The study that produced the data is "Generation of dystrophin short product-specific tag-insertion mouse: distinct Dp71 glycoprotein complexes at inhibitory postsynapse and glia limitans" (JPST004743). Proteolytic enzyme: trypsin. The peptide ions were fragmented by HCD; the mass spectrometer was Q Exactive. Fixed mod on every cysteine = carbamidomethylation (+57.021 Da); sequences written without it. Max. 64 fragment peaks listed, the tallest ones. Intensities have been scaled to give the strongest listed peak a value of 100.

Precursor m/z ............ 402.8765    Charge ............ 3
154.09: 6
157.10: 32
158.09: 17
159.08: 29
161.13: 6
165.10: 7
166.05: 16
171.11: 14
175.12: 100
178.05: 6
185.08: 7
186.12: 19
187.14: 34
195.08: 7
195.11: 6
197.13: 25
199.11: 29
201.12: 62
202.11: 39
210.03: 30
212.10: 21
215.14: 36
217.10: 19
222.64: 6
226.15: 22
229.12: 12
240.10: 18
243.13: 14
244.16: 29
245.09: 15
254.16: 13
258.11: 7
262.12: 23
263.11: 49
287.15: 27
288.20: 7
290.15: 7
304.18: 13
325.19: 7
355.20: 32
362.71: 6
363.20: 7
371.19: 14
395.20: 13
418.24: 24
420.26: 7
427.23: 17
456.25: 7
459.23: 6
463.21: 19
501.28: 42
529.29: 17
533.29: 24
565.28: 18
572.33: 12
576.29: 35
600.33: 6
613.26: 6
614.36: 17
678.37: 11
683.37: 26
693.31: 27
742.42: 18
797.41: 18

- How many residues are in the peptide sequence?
  It has 10 residues.

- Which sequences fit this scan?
  1. GTLEQIM[Oxidation]KDR: 99%

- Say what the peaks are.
  - 158.09: y1-NH3
- 159.08: b2
- 175.12: y1
- 244.16: a3
- 290.15: y2
- 371.19: internal-LEQ
- 395.20: y6-NH3^2+
- 418.24: y3
- 459.23: y7-H2O^2+
- 501.28: y4-CH4SO
- 565.28: y4
- 614.36: y5-CH4SO
- 678.37: y5
- 742.42: y6-CH4SO